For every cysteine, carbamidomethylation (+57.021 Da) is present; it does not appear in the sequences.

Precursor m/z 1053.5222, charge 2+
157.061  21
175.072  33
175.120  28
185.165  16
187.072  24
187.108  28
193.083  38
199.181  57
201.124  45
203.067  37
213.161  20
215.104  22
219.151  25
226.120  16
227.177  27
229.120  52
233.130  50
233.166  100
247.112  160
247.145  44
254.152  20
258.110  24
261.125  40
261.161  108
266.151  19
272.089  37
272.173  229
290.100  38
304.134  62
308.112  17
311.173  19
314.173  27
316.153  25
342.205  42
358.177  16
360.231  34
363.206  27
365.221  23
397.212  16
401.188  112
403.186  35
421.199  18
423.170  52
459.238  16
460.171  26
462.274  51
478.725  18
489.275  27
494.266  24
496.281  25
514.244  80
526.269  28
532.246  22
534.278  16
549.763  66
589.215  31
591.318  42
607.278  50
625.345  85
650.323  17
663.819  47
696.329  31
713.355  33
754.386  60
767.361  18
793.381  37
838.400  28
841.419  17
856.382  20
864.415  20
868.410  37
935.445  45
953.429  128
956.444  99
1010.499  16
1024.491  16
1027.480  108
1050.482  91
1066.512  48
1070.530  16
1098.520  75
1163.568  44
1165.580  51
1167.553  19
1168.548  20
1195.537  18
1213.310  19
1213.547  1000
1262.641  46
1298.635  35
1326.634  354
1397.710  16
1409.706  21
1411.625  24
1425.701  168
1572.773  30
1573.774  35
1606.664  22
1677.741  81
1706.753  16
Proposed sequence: YPPPAVESDAADIVFLIDSS (98%)
PTMs: none
Chemical formula: C96H144N20O33
Calculated monoisotopic mass: 2105.0205 Da
Mass error: +4.5 ppm
Share of listed intensity explained: 61%
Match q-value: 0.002
Specificity: one end was not made by the enzyme
Residues whose order the peaks leave open: Y1-P2, P4-A5
Annotation:
y2 193.083
y3 308.112
y4 421.199
y5 534.278
b2 261.125
b3 358.177
b5 526.269
b6 625.345
b7 754.386
b8 841.419
b9 956.444
b10 1027.480
b11 1098.520
b12 1213.547
b13 1326.634
b14 1425.701
b15 1572.773
y2-H2O 175.072
y3-H2O 290.100
y4-H2O 403.186
b12-H2O 1195.537
a2 233.130
a11 1070.530
a13 1298.635
a14 1397.710
int IV-CO 185.165
int DA 187.072
int LI-CO 199.181
int VE-CO 201.124
int SD 203.067
int IV 213.161
int VF-CO 219.151
int LI 227.177
int VE 229.120
int FL-CO 233.166
int VF 247.145
int DAA 258.110
int FL 261.161
int PPA 266.151
int VES 316.153
int LID 342.205
int IVF 360.231
int PPPA 363.206
int PPAV 365.221
int PAVE 397.212
int PPPAV 462.274
int FLID 489.275
int PPAVE 494.266
int PPPAVE 591.318
b15 M+1 1573.774

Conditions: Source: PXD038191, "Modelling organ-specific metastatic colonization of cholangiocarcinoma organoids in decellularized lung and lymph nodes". The sample was taken from Homo sapiens. Sample details: material: decellularized lung tissue. Peptides were produced with trypsin as the protease. Spectra from Orbitrap Fusion Lumos, fragmentation method HCD.